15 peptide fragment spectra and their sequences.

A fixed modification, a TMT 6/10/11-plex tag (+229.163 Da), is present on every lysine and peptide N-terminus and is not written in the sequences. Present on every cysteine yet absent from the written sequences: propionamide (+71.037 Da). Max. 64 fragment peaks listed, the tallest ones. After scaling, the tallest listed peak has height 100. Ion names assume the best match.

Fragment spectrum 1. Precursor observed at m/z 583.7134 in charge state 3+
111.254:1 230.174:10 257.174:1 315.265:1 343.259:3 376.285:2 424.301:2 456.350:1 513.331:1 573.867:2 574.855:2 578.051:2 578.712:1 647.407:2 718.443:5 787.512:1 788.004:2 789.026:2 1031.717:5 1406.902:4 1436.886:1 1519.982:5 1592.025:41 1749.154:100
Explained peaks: 376.29 y1+, 1031.72 y5+, 573.87 y6++, 647.41 y7++, 1406.90 y8+, 343.26 b1+, 456.35 b2+, 718.44 b4+, 315.27 a1+, 578.05 parent-NH3+++, 1749.15 parent+, 230.17 intact tag
Peptide: ILFDNAIKK
Probability: 90%

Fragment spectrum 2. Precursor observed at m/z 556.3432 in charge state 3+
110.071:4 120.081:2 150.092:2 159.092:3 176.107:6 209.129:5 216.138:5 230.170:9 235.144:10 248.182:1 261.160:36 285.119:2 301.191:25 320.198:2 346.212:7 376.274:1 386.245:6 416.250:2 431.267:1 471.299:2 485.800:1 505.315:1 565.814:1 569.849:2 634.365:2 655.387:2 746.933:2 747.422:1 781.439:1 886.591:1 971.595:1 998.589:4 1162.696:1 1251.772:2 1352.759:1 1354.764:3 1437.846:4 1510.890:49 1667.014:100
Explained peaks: 376.27 y1+, 505.32 y2+, 634.37 y3+, 781.44 y4+, 569.85 y5++, 1251.77 y6+, 416.25 b1+, 886.59 b3+, 1162.70 b5+, 1667.01 parent+, 120.08 immonium F, 159.09 immonium W, 230.17 intact tag
Peptide: WIKFEEK
Probability: 90%

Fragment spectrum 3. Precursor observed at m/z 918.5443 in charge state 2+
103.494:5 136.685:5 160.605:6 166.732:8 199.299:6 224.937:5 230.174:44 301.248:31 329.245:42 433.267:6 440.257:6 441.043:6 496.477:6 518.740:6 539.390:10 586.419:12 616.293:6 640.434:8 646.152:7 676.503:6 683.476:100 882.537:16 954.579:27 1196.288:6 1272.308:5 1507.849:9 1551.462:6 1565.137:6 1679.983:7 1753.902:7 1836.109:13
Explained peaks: 586.42 y3+, 683.48 y4+, 954.58 y6+, 329.25 b1+, 539.39 b3+, 640.43 b4+, 882.54 b6+, 301.25 a1+, 1836.11 parent+, 440.26 internal PITQ, 230.17 intact tag
Peptide: VPITQNPCPPLK
Probability: 90%

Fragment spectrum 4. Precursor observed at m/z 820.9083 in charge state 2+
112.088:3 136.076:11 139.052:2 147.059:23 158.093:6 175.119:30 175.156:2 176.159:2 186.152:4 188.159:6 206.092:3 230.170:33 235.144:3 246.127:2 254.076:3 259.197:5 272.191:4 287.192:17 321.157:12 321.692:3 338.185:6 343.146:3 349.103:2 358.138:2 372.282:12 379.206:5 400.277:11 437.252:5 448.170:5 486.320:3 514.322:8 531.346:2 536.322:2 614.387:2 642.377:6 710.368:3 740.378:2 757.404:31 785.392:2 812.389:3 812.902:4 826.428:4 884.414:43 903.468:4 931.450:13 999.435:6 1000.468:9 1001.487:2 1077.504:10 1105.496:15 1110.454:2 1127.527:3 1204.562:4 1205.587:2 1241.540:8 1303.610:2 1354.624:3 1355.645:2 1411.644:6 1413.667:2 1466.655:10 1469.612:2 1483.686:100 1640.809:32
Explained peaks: 175.12 y1+, 338.19 y2+, 437.25 y3+, 536.32 y4+, 710.37 y5+, 884.41 y6+, 999.44 y7+, 1241.54 y9+, 1354.62 y10+, 287.19 b1+, 400.28 b2+, 514.32 b3+, 642.38 b4+, 757.40 b5+, 931.45 b6+, 1105.50 b7+, 1204.56 b8+, 158.09 y1-NH3+, 321.16 y2-NH3+, 740.38 b5-NH3+, 259.20 a1+, 372.28 a2+, 486.32 a3+, 614.39 a4+, 1077.50 a7+, 812.39 parent-NH3++, 1640.81 parent+, 349.10 internal CC, 358.14 internal NQD, 448.17 internal CCV, 112.09 immonium R-NH3, 136.08 immonium Y, 230.17 intact tag
Peptide: GLNQDCCVVYR
Probability: 99%

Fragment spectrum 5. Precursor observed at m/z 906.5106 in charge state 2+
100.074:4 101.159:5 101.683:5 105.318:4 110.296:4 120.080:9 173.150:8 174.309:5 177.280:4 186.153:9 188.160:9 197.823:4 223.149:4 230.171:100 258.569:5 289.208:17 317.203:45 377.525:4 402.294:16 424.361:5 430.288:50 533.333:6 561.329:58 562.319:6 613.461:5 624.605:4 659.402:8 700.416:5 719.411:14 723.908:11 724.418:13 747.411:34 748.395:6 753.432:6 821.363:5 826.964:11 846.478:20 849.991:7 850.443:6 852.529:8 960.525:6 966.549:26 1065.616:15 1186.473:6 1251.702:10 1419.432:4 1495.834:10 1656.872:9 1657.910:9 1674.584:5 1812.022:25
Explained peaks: 966.55 y6+, 1065.62 y7+, 1251.70 y8+, 1495.83 y10+, 317.20 b1+, 430.29 b2+, 561.33 b3+, 747.41 b4+, 846.48 b5+, 960.53 b6+, 659.40 b7++, 723.91 b8++, 289.21 a1+, 402.29 a2+, 533.33 a3+, 719.41 a4+, 1812.02 parent+, 120.08 immonium F, 230.17 intact tag
Peptide: SLMWVNKESFL
Probability: 99%

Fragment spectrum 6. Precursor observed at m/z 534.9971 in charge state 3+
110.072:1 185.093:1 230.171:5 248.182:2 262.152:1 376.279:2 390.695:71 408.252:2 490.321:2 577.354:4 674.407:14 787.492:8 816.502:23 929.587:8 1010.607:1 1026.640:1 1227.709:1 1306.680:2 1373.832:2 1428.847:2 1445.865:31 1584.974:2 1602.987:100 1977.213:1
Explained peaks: 376.28 y1+, 490.32 y2+, 577.35 y3+, 674.41 y4+, 787.49 y5+, 816.50 b4+, 929.59 b5+, 1026.64 b6+, 1227.71 b8+, 1602.99 parent+, 230.17 intact tag
Peptide: KGGDLPSNK
Probability: 99%

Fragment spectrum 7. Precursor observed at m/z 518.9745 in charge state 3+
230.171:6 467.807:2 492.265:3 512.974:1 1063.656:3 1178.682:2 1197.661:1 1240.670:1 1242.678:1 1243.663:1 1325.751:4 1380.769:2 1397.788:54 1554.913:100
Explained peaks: 467.81 y5++, 1063.66 y6+, 1178.68 y7+, 492.27 b2+, 512.97 parent-H2O+++, 1554.91 parent+, 230.17 intact tag
Peptide: FDESGKGK
Probability: 90%

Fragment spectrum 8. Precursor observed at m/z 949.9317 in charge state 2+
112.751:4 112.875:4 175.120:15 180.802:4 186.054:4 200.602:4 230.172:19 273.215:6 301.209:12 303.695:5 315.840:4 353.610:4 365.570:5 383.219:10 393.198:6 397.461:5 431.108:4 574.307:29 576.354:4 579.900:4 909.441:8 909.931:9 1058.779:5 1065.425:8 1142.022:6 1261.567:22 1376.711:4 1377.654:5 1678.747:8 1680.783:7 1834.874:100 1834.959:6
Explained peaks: 175.12 y1+, 383.22 y3+, 301.21 b1+, 574.31 b4+, 1261.57 y10-CH4SO+, 273.22 a1+, 230.17 intact tag
Peptide: ASADLM[Oxidation]SYCEEHAR
Probability: 90%

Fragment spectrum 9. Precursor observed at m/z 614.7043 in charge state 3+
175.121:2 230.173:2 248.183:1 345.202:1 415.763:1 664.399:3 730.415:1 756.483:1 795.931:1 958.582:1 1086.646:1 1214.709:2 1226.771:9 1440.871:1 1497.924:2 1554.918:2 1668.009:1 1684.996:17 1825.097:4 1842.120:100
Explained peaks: 175.12 y1+, 756.48 y6+, 1497.92 y10+, 345.20 b1+, 415.76 b3++, 958.58 b4+, 1086.65 b5+, 1214.71 b6+, 664.40 b7++, 1440.87 b8+, 1554.92 b9+, 1668.01 b10+, 1842.12 parent+, 230.17 intact tag
Peptide: DKQQQQLLNLR
Probability: 90%

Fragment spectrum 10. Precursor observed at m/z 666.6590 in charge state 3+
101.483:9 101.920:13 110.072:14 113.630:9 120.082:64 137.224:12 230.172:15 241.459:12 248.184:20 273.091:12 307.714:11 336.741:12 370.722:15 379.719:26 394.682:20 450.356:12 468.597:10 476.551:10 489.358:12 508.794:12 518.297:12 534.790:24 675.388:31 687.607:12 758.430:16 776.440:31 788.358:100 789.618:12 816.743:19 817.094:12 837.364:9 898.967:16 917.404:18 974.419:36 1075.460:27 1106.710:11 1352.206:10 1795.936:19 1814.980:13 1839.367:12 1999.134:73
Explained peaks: 788.36 y6+, 394.68 y6++, 917.40 y7+, 974.42 y8+, 1075.46 y9+, 675.39 b5+, 776.44 b6+, 758.43 b6-H2O+, 120.08 immonium F, 230.17 intact tag
Peptide: ASSVTTFTGEPNMCPR
Probability: 90%

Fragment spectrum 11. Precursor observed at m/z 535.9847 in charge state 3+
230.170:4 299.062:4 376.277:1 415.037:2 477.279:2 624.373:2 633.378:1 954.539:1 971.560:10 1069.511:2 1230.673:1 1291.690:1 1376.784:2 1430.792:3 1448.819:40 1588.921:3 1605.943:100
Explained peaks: 376.28 y1+, 633.38 y3+, 624.37 y6++, 1230.67 b6+, 1605.94 parent+, 230.17 intact tag
Peptide: EKQEQEK
Probability: 90%

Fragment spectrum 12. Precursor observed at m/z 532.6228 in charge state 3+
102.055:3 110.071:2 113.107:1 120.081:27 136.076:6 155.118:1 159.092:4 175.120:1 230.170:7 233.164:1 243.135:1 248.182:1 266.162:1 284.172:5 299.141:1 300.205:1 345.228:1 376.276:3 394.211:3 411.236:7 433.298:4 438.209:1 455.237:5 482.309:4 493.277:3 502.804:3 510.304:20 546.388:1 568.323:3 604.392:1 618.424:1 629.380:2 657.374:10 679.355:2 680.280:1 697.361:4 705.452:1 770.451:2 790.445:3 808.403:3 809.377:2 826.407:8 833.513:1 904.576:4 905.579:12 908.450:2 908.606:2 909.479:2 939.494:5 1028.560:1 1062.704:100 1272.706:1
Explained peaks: 376.28 y1+, 679.36 y3+, 826.41 y4+, 939.49 y5+, 657.37 b4+, 770.45 b5+, 808.40 y4-H2O+, 809.38 y4-NH3+, 568.32 b3-H2O+, 629.38 a4+, 102.06 immonium E, 230.17 intact tag
Peptide: NIEALM[Oxidation]ECK
Probability: 90%

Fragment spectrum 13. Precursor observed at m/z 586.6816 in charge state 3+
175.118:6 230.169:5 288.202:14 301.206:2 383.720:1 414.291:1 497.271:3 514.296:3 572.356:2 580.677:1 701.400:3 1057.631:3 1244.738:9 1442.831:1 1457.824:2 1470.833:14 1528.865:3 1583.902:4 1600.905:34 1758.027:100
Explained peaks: 175.12 y1+, 288.20 y2+, 514.30 y4+, 1057.63 y6+, 1457.82 y10+, 301.21 b1+, 414.29 b2+, 572.36 b4+, 701.40 b5+, 1244.74 b7+, 1470.83 b9+, 1583.90 b10+, 497.27 y4-NH3+, 1442.83 a9+, 580.68 parent-H2O+++, 1758.03 parent+, 230.17 intact tag
Peptide: ALASEWKPEIR
Probability: 99%

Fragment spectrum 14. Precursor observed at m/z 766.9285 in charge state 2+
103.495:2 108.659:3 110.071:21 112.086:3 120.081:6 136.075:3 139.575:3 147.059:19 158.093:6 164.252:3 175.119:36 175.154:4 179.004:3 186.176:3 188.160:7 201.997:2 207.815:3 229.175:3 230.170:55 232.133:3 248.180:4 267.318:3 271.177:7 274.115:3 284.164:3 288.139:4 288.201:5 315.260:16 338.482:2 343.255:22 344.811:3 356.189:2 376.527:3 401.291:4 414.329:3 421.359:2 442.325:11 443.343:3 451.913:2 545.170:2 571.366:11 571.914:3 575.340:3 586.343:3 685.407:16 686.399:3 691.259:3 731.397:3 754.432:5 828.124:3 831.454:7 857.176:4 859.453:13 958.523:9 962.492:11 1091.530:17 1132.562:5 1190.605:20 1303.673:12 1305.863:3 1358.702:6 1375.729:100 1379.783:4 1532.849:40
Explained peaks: 175.12 y1+, 288.20 y2+, 401.29 y3+, 575.34 y4+, 962.49 y7+, 1091.53 y8+, 1190.61 y9+, 343.26 b1+, 442.33 b2+, 571.37 b3+, 685.41 b4+, 859.45 b5+, 958.52 b6+, 1132.56 b7+, 158.09 y1-NH3+, 271.18 y2-NH3+, 315.26 a1+, 414.33 a2+, 1532.85 parent+, 112.09 immonium R-NH3, 230.17 intact tag
Peptide: LVENCVCLLR
Probability: 99%

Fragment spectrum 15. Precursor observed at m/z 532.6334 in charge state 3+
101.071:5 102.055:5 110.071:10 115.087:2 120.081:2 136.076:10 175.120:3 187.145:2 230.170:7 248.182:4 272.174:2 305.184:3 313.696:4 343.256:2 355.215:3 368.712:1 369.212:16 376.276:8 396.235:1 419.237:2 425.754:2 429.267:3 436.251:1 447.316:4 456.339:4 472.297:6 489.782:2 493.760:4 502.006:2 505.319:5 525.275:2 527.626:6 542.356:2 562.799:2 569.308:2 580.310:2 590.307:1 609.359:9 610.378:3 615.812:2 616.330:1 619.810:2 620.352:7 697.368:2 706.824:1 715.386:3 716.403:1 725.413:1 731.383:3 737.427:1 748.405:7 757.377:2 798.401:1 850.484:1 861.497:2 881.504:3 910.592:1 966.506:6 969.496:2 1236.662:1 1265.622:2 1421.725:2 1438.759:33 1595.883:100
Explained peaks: 376.28 y1+, 447.32 y2+, 610.38 y3+, 725.41 y4+, 881.50 y5+, 562.80 y7++, 343.26 b1+, 472.30 b2+, 715.39 b4+, 436.25 b5++, 493.76 b6++, 697.37 b4-H2O+, 969.50 b6-NH3+, 1595.88 parent+, 101.07 immonium Q, 102.06 immonium E, 136.08 immonium Y, 230.17 intact tag
Peptide: LEQDRDYAK
Probability: 90%

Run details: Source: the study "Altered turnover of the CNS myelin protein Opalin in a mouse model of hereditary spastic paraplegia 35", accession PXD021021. The biological source of the sample is Mus musculus. The study asks how loss of fatty acid 2-hydroxylase (FA2H), the cause of spastic paraplegia 35, changes the protein make-up of central nervous system myelin. Brain myelin from wild-type and FA2H knockout mice aged 6, 13 and 17 months was compared by TMT-labelled quantitative proteomics. Proteins were cut into peptides with trypsin. Data acquired on LTQ Orbitrap Velos. Peaks come from MaxQuant's processed lists, in which most multiply charged fragments are given as 1+.